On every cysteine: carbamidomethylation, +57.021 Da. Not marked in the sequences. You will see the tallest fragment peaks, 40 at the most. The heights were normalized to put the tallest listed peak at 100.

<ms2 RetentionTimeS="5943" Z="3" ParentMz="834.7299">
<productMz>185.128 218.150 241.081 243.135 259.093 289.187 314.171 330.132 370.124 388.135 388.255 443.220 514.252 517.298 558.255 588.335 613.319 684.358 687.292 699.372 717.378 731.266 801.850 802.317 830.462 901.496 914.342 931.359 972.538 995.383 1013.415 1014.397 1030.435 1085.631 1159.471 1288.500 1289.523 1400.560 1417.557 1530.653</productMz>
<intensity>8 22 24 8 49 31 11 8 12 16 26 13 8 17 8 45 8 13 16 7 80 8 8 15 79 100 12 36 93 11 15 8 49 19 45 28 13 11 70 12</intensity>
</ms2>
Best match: ISNQDEDEVEEELAALEAEVAAK (confidence 0.99)
PTMs: none | Precursor error: +0.9 ppm | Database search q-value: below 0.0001 | Protein match: Charged multivesicular body protein 6 (SMACR_06724, A0A8S8ZNG8) | Taxon: Sordaria macrospora
Marked peaks: 185.128 = internal-LA, 218.150 = y2, 241.081 = internal-EE-H2O, 243.135 = internal-EL, 259.093 = internal-EE, 289.187 = y3, 314.171 = internal-ELA, 330.132 = internal-EAE, 370.124 = internal-EEE-H2O, 388.135 = internal-EEE, 388.255 = y4, 443.220 = b4, 517.298 = y5, 558.255 = b5, 588.335 = y6, 687.292 = b6, 699.372 = y7-H2O, 717.378 = y7, 802.317 = b7, 830.462 = y8, 901.496 = y9, 914.342 = b8-NH3, 931.359 = b8, 972.538 = y10, 1013.415 = b9-NH3, 1030.435 = b9, 1085.631 = y11, 1159.471 = b10, 1288.500 = b11, 1417.557 = b12, 1530.653 = b13

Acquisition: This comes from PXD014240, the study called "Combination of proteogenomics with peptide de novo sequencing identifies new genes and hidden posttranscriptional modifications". The sample is from Sordaria macrospora. Digestion was done with trypsin.